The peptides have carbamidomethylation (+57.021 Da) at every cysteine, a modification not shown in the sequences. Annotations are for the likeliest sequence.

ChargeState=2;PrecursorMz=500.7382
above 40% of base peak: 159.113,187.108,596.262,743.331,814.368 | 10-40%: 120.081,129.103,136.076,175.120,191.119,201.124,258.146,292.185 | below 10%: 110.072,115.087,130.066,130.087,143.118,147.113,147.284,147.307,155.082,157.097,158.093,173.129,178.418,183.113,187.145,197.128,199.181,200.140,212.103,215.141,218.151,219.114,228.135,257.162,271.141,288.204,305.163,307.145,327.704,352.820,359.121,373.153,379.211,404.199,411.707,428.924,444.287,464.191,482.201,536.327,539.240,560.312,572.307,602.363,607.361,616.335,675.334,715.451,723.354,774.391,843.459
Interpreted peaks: 120.08 is imm F; 158.09 is y1-NH3; 159.11 is a2; 175.12 is y1; 187.11 is b2; 191.12 is int. AF-CO; 219.11 is int. AF; 258.15 is b3; 305.16 is y2-NH3; 379.21 is y3; 539.24 is y4; 596.26 is y5; 743.33 is y6; 814.37 is y7
Proposed sequence: SVAFGCGFR (prob. 99%)
PTMs: only the fixed ones
Calculated mass: 999.4596 Da
Mass error: +2.2 ppm
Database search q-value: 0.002
Residues whose order the peaks leave open: S1-V2, G7-F8

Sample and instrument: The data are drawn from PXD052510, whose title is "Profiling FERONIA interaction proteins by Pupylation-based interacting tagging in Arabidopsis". Species: Arabidopsis thaliana. The study profiles proteins interacting with the receptor kinase FERONIA in Arabidopsis using pupylation-based proximity tagging (PUP-IT) with FLAG-PupE enrichment. Protoplasts transiently expressing FER-PafA (or PafA alone) and seedlings or flowers of an estradiol-inducible PUP-IT FER transgenic line (estradiol versus DMSO) were analysed in triplicate. Anti-FLAG immunoprecipitation of pupylated proteins, SDS-PAGE, in-gel trypsin digestion, C18 tip cleanup; Easy-nLC 1200 C18 42-min gradient, Orbitrap Fusion Lumos DDA, label-free quantification in Proteome Discoverer 2.2. Sample details: strain: Col-0; extract: anti-FLAG immunoprecipitation of pupylated proteins. Protein cleavage by trypsin. Tandem mass spectra were obtained on Orbitrap Fusion Lumos by means of HCD fragmentation.